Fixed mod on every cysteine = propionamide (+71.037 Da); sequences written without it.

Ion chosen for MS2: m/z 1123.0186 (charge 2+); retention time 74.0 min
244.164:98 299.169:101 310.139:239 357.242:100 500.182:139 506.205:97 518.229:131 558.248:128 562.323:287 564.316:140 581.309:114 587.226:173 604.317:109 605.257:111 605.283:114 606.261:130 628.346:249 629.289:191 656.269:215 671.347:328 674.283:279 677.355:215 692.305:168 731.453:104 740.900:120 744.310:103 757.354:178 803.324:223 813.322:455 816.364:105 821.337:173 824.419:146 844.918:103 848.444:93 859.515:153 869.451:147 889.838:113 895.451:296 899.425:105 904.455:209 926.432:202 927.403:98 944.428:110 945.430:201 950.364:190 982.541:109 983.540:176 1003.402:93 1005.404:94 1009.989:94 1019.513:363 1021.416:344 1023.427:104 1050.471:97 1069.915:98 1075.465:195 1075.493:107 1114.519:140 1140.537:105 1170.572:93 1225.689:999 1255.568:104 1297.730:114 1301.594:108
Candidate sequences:
1. DLNSQADSLMTSSAFDTSQVK (confidence 0.90)
Modifications: none | Formula: C92H149N25O38S | Precursor error: +0.5 ppm | Matched intensity: 26% | Residues the ladder does not order: D1-Q5, S8-L9, T11-S13, T17-K21
Annotated peaks: b(5) = 558.25, y(5) = 562.32, b(6) = 629.29, y(6) = 677.36, b(7) = 744.31, b(8)-H2O = 813.32, y(7) = 824.42, y(8) = 895.45, y(17)-H2O++ = 899.43, b(9)-H2O = 926.43, b(9)-NH3 = 927.40, b(9) = 944.43, b(10) = 1075.47, p-NH3++ = 1114.52, y(11) = 1170.57, y(12) = 1301.59

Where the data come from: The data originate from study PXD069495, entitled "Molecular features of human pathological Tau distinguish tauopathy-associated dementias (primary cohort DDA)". The material is from Homo sapiens. Recorded for this sample: material: cerebral cortex; clinical group: Alzheimer disease; extract: sarkosyl-insoluble fraction. Cleavage enzyme: trypsin. The instrument was timsTOF Pro.